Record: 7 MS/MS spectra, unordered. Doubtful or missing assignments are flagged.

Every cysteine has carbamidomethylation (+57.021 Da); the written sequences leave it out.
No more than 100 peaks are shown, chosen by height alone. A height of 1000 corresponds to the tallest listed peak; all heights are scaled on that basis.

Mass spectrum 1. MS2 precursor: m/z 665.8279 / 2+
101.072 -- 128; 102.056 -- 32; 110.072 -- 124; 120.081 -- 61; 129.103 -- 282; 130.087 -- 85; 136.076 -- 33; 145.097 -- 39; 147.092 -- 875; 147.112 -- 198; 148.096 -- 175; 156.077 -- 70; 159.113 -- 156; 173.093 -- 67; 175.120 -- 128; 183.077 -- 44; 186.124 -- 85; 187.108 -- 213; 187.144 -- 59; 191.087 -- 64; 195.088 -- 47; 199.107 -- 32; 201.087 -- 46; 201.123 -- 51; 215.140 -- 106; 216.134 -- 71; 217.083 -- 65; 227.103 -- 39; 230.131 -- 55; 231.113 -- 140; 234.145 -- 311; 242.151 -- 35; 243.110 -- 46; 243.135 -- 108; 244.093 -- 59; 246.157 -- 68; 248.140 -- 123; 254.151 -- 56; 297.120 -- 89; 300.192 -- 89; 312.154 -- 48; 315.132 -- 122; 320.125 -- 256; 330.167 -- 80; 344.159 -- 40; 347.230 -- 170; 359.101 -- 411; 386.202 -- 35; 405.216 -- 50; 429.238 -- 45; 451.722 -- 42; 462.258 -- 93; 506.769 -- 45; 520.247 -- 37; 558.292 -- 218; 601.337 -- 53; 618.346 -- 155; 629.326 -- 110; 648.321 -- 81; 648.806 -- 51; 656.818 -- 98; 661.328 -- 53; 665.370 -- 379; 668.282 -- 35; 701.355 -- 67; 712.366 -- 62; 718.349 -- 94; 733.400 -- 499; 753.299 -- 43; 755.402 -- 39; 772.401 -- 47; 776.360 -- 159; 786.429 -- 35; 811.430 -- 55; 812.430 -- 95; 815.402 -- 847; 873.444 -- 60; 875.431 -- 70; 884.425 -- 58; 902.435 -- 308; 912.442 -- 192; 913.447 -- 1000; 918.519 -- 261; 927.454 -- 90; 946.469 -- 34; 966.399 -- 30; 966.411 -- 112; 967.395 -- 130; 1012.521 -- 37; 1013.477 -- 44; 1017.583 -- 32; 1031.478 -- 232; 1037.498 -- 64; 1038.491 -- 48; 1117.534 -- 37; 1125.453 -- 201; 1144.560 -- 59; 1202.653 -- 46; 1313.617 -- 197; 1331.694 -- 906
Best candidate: SVIESPGGTGAEAR [strong]
Mass error: -8.4 ppm
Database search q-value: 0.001
Protein's organism: Streptomyces rimosus
Peak assignments: 815.40 -> y9, 902.44 -> y10, 1031.48 -> y11, 187.11 -> b2, 159.11 -> a2, 175.12 -> y1, 718.35 -> y8, 300.19 -> b3, 246.16 -> y2, 1144.56 -> y12, 884.43 -> y10-18, 661.33 -> y7, 429.24 -> b4, 451.72 -> y10(2+), 102.06 -> immonium E

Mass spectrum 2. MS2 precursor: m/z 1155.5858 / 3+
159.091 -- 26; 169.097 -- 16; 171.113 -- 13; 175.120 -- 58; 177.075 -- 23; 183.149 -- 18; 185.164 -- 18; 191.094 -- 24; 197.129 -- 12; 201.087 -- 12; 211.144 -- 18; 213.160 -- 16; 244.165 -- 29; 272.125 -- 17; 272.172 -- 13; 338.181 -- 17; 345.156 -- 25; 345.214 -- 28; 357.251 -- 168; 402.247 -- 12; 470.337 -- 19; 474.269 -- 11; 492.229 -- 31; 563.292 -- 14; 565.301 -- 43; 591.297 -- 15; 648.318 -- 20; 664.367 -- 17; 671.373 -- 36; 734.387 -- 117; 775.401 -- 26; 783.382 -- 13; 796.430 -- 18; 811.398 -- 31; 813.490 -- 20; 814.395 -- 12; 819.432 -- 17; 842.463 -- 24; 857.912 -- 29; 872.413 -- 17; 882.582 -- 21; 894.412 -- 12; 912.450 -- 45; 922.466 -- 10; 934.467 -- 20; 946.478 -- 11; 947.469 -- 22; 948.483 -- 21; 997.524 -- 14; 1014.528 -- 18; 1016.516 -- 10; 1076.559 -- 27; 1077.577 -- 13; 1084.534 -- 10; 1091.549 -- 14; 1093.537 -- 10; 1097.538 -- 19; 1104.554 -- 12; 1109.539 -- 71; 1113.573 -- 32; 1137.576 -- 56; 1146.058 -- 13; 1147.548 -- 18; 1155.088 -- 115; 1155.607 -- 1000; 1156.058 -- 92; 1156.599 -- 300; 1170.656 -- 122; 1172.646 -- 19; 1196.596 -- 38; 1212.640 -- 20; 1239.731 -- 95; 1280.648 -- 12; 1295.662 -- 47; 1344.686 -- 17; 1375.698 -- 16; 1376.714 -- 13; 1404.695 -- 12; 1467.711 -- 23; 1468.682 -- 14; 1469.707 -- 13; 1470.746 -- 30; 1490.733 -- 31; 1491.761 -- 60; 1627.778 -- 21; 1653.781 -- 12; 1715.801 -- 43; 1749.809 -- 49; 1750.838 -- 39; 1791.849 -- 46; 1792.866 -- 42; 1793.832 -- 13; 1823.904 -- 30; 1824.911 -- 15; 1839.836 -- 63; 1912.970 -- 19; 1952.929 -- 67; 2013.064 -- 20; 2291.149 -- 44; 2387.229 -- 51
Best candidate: VAAEEVENHLLAHPAVHDANVVAEPDPYLGER picked at isotope +3 [weak]; alternatively VAAEEVEN(deam)HLLAHPAVHDANVVAEPDPYLGER picked at isotope +2 [very weak]
Peak assignments under the best match: 734.39 -> y6, 175.12 -> y1, 2387.23 -> b23, 1627.78 -> y15-17, 1344.69 -> y12, 171.11 -> b2, 814.40 -> y15-17(2+), 1404.70 -> b27-17(2+), 946.48 -> y8, 474.27 -> y4, 1093.54 -> y20(2+), 1084.53 -> y20-18(2+)

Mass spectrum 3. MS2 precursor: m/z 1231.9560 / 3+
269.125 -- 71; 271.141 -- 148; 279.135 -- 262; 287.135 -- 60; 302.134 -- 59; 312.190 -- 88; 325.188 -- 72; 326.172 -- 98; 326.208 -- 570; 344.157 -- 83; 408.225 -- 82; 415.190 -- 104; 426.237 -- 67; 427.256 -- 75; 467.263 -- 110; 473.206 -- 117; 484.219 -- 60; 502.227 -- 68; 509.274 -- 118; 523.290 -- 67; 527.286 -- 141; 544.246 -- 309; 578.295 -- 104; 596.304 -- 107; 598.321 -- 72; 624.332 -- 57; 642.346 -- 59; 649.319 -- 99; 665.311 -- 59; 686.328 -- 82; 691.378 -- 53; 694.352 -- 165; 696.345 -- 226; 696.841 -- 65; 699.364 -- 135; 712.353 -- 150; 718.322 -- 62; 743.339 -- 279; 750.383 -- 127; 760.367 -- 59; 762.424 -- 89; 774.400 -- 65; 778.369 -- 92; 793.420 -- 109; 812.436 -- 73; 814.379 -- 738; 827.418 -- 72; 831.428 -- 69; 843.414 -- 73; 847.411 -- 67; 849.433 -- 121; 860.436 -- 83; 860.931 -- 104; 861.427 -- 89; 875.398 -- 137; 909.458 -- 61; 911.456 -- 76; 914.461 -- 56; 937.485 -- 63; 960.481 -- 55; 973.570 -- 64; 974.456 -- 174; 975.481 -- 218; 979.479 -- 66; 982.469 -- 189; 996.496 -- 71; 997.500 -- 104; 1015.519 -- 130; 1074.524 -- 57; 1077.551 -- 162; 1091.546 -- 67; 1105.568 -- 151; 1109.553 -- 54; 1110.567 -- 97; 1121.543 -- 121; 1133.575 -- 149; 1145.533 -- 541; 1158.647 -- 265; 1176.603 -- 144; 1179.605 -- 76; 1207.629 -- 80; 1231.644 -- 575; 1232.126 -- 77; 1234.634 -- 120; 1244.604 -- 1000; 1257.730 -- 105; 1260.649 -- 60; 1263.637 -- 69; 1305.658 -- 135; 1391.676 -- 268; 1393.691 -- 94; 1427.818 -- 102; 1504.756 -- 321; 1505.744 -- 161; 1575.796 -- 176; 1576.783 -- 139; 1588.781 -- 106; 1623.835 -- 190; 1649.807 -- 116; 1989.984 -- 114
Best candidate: AAQPVEM(ox)APAYVFLASQQASYITAEIVNATGGTPLP picked at isotope +1 [strong]
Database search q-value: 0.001
Protein's organism: Streptomyces rimosus
Peak assignments: 1244.60 -> b12, 814.38 -> b8, 326.21 -> y3, 1145.53 -> b11, 1504.76 -> b14, 544.25 -> internal PVEM(ox)A, 743.34 -> b7, 1391.68 -> b13, 982.47 -> b10, 1575.80 -> b15, 271.14 -> b3, 750.38 -> b8-64, 473.21 -> internal PVEM(ox), 1989.98 -> b19, 467.26 -> b5, 596.30 -> b6, 578.30 -> b6-18, 326.17 -> internal PVE, 312.19 -> internal TPL, 344.16 -> internal SQQ, 427.26 -> y4, 827.42 -> y9, 325.19 -> internal QPV, 269.13 -> internal ASQ-18, 523.29 -> y6-18, 909.46 -> y10-17, 287.14 -> internal ASQ, 642.35 -> y7, 302.13 -> internal TAE, 624.33 -> y7-18, 691.38 -> internal PAYVFL

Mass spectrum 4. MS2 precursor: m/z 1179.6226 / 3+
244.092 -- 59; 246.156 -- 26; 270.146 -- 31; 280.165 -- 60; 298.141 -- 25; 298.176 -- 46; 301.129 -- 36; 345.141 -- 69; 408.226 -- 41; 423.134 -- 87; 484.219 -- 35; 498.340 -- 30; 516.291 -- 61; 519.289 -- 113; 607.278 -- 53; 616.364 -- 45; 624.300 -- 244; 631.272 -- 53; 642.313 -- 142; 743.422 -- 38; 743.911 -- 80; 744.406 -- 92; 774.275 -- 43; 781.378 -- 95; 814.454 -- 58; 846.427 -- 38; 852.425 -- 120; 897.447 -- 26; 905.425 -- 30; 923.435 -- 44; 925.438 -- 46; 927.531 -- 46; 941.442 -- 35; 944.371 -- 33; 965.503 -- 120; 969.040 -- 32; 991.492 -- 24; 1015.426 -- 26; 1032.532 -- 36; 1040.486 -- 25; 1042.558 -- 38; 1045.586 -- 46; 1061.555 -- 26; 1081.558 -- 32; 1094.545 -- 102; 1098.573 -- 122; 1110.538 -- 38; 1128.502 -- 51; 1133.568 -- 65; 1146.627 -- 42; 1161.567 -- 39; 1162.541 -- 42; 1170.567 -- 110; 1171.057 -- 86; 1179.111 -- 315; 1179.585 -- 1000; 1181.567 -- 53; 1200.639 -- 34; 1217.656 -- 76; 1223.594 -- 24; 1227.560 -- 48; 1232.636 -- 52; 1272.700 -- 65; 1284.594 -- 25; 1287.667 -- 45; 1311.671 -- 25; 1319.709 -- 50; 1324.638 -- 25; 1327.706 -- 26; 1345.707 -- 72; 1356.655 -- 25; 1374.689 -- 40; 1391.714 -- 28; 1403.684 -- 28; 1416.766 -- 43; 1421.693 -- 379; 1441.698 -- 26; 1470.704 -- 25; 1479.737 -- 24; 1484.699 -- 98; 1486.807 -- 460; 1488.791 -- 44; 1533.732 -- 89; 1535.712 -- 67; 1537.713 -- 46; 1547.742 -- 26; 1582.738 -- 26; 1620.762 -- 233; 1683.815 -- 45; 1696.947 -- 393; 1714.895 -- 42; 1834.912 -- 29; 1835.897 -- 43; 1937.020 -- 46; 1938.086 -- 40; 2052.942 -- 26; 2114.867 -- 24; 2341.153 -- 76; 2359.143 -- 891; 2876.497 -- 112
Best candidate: NETPTVPGTPM(ox)PATSTPAAPLPATATSTAAVGLLADK picked at isotope +3 [strong]
Protein's organism: Streptomyces rimosus
Peak assignments: 1486.81 -> y16, 1696.95 -> y18, 624.30 -> b6-18, 642.31 -> b6, 743.91 -> y16(2+), 1217.66 -> y13, 345.14 -> b3, 280.17 -> internal PTV-18, 244.09 -> b2, 298.18 -> internal PTV, 1045.59 -> y11, 616.36 -> y6, 1146.63 -> y12, 1200.64 -> y13-17, 270.15 -> internal PAT, 897.45 -> b9

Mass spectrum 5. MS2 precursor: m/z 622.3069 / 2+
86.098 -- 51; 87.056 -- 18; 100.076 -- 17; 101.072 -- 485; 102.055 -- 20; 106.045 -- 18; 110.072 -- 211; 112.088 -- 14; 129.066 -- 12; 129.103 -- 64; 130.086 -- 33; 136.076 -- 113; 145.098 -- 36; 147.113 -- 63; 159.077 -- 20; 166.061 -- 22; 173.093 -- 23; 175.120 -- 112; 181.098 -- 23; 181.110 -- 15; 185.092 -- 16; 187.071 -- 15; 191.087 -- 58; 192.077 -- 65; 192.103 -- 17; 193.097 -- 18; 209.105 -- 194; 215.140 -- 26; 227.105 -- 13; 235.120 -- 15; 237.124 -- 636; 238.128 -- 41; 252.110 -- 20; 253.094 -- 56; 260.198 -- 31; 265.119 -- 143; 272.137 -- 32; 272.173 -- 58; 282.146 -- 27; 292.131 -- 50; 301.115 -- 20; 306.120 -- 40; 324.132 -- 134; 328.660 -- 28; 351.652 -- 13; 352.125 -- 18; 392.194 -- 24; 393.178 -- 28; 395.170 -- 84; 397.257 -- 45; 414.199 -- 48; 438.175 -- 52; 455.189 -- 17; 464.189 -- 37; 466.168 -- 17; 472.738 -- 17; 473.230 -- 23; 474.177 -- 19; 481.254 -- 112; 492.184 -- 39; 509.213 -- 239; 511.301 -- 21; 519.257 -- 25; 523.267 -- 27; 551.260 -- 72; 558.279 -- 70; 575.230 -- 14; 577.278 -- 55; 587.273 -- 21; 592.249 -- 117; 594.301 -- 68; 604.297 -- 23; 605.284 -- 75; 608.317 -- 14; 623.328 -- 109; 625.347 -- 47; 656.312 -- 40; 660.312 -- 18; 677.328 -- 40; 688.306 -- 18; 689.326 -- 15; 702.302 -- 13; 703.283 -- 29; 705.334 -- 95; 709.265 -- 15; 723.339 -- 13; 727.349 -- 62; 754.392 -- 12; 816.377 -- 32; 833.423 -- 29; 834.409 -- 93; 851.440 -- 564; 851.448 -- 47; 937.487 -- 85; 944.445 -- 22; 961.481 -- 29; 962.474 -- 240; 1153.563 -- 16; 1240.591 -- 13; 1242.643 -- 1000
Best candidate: TYQPENNHLK [very strong]
Mass error: -0.0 ppm
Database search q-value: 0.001
Protein's organism: Streptomyces rimosus
Peak assignments: 237.12 -> a2, 851.44 -> y7, 101.07 -> immonium Q, 962.47 -> y8-17, 110.07 -> immonium H, 265.12 -> b2, 592.25 -> internal PENNH, 136.08 -> immonium Y, 705.33 -> internal PENNHL, 834.41 -> y7-17, 129.10 -> y1-18, 147.11 -> y1, 86.10 -> immonium L/I, 625.35 -> y5, 397.26 -> y3, 238.13 -> a2 iso1, 130.09 -> y1-17, 260.20 -> y2, 961.48 -> y8-18, 833.42 -> y7-18, 393.18 -> b3, 511.30 -> y4, 102.06 -> immonium E, 87.06 -> immonium N, 455.19 -> internal PENN, 608.32 -> y5-17, 754.39 -> y6

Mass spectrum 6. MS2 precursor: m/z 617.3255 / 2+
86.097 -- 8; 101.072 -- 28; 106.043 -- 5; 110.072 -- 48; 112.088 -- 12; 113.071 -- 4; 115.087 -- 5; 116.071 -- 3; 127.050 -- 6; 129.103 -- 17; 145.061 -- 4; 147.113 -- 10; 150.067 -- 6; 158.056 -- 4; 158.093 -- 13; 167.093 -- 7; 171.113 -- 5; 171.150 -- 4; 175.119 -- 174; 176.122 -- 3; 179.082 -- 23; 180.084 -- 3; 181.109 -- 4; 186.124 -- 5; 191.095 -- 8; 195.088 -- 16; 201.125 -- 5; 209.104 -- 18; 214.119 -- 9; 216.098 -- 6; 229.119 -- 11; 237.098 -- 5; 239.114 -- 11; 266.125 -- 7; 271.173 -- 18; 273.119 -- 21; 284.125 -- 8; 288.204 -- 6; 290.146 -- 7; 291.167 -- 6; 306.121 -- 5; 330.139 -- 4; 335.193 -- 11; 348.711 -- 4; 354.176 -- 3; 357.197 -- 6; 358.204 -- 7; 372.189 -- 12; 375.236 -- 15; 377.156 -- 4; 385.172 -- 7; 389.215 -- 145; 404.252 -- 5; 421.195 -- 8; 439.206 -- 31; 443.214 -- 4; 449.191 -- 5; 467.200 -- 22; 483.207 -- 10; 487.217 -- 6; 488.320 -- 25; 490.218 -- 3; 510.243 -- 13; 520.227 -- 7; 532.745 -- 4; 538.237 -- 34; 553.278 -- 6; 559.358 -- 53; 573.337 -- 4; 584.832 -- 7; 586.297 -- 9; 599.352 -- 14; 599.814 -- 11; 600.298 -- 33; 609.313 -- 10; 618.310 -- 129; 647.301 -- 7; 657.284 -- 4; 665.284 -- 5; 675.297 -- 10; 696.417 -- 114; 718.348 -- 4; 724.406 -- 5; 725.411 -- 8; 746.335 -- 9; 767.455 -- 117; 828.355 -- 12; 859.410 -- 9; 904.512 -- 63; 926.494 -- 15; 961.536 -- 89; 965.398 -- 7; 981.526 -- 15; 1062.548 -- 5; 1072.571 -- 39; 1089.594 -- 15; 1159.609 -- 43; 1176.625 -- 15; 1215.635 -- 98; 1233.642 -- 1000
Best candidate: GSQGHAHALSLR [very strong]
Mass error: -0.8 ppm
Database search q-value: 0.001
Protein's organism: Streptomyces rimosus
Peak assignments: 1233.64 -> precursor, 175.12 -> y1, 767.46 -> y7, 696.42 -> y6, 961.54 -> y9, 904.51 -> y8, 559.36 -> y5, 110.07 -> immonium H, 1159.61 -> y11-17, 1072.57 -> y10-17, 538.24 -> b6, 439.21 -> a5, 101.07 -> immonium Q, 488.32 -> y4, 467.20 -> b5, 273.12 -> b3, 1089.59 -> y10, 375.24 -> y3, 1176.63 -> y11, 158.09 -> y1-17, 510.24 -> a6, 112.09 -> immonium R-17, 675.30 -> b7, 746.34 -> b8, 86.10 -> immonium L/I, 647.30 -> a7, 520.23 -> b6-18, 266.13 -> internal GHA, 288.20 -> y2, 127.05 -> b2-18, 449.19 -> b5-18, 657.28 -> b7-18, 348.71 -> y6(2+), 145.06 -> b2, 330.14 -> b4, 176.12 -> y1 iso1

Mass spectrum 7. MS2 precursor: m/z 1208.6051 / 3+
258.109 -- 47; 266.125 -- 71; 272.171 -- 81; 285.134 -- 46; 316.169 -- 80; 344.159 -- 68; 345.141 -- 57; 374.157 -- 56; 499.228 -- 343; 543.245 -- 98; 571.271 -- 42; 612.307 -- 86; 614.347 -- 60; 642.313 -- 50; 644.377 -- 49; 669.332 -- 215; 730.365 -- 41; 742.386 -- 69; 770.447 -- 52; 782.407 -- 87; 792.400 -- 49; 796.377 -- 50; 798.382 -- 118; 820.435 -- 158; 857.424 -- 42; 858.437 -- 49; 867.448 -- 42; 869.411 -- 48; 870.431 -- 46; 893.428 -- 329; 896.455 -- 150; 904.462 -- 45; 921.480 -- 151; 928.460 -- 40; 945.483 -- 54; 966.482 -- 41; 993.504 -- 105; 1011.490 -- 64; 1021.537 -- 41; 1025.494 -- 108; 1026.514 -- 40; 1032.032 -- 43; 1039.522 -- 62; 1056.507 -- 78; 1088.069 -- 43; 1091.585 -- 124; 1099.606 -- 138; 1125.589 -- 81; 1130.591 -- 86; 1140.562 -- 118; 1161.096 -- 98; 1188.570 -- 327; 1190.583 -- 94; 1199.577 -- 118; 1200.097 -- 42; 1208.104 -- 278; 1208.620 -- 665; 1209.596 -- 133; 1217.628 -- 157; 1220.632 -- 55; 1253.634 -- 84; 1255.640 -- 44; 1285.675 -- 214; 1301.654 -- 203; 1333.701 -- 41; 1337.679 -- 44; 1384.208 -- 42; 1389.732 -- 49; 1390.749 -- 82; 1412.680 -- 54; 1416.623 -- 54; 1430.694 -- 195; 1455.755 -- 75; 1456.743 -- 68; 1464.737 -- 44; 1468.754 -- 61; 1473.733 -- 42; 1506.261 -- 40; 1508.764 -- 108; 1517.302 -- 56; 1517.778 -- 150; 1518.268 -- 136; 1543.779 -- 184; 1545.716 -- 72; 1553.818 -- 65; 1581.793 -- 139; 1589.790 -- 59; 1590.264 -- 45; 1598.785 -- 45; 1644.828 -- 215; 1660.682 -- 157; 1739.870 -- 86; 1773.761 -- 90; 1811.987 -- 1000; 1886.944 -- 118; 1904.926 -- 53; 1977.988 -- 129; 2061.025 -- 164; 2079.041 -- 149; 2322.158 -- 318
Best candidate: LMAEGSPGLHFITLNHSTATLEIYENLGLHQQS picked at isotope +2 [very strong]
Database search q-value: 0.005
Protein's organism: Streptomyces rimosus
Peak assignments: 499.23 -> y4, 1188.57 -> y10, 1644.83 -> y14, 669.33 -> y6, 1301.65 -> y11, 1430.69 -> y12, 1543.78 -> y13, 2061.03 -> b20-18, 1217.63 -> b23(2+), 896.46 -> y8, 2079.04 -> b20, 1581.79 -> b15, 1977.99 -> b19, 1140.56 -> b11, 1508.76 -> y27-17(2+), 1025.49 -> y9, 1161.10 -> b22(2+), 782.41 -> y7, 612.31 -> y5, 1253.63 -> b12, 316.17 -> b3, 344.16 -> y3-18, 1553.82 -> a15, 1468.75 -> y26(2+), 345.14 -> y3-17, 1412.68 -> y12-18, 858.44 -> y15(2+), 258.11 -> internal AEG

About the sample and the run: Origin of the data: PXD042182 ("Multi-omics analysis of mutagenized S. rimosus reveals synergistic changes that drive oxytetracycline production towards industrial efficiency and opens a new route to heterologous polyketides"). Sample from Streptomyces rimosus subsp. rimosus. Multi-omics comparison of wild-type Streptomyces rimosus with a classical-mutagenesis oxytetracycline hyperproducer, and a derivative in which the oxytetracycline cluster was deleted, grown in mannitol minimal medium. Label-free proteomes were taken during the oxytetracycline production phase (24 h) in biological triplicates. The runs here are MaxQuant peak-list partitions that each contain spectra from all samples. The peptides result from digestion with trypsin. Data acquired on Q Exactive HF. Fragments with a clear isotope pattern were recalculated as singly charged ions.